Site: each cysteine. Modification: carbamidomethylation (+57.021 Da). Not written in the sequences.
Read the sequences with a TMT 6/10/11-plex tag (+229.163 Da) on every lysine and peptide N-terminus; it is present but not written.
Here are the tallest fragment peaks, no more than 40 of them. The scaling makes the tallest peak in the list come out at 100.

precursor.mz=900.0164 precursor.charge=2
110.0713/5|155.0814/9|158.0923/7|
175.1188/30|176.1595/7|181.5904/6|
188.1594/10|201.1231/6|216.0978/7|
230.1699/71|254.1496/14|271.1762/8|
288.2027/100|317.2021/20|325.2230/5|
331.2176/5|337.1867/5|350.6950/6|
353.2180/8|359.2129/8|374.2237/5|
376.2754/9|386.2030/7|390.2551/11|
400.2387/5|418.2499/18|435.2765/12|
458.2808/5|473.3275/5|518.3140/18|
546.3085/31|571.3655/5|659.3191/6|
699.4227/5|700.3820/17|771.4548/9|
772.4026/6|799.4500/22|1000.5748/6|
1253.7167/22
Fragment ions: 155.0814 int. PG; 158.0923 y1-NH3; 175.1188 y1; 216.0978 int. SQ; 230.1699 cleaved tag; 254.1496 int. PGV; 271.1762 y2-NH3; 288.2027 y2; 317.2021 b1; 353.2180 int. PGVV; 386.2030 y3-NH3; 390.2551 a2; 400.2387 b2-H2O; 418.2499 b2; 518.3140 a3; 546.3085 b3; 700.3820 b5; 771.4548 a6; 799.4500 b6; 1000.5748 y9; 1253.7167 y12
Matches:
1. STQPGVVASQVLDLR (prob. 99%)
Theoretical neutral mass: 1798.0152 Da | Mass error: +1.7 ppm | Matched intensity: 78% | Cleavages seen: 7 of 14 | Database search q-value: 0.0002 | Measured neutral mass: 1798.018 Da | Order taken from the database: P4-G5, V7-D13

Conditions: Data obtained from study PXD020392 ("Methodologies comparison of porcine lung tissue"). The sample under study is from Sus scrofa domesticus. The enzyme used for digestion was trypsin. For these measurements the instrument was Orbitrap Fusion Lumos and fragmentation was done by HCD.